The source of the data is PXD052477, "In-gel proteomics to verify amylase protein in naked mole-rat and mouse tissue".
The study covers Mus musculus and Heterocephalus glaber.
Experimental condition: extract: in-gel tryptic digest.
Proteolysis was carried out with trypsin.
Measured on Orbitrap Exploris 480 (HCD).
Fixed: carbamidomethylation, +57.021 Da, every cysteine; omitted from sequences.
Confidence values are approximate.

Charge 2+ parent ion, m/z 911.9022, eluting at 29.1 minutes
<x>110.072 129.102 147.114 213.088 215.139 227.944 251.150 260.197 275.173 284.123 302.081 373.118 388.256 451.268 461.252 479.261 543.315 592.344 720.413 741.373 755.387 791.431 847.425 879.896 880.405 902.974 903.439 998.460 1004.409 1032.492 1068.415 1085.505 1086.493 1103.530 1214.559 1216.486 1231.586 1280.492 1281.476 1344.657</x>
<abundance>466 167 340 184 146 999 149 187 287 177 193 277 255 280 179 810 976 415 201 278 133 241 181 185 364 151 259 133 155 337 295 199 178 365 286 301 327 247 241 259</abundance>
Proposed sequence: M[Oxidation]N[Ammonia-loss]GALDHSDQPDPDAIK [75%]; or other [25%]
Fragment annotation: y_5 (543.315) | Imm-H (110.072) | prec-CH4SO++ iso1 (880.405) | y_1 (147.114) | b_12-CH4SO (1216.486) | b_10 (1068.415) | b_4 (373.118) | b_12 (1280.492) | y_10 (1085.505) | b_3 (302.081) | y_2 (260.197) | prec-CH4SO++ (879.896) | internal PDA (284.123) | y_1-H2O (129.102) | b_10-CH4SO (1004.409) | y_7 (755.387) | y_9 (998.460)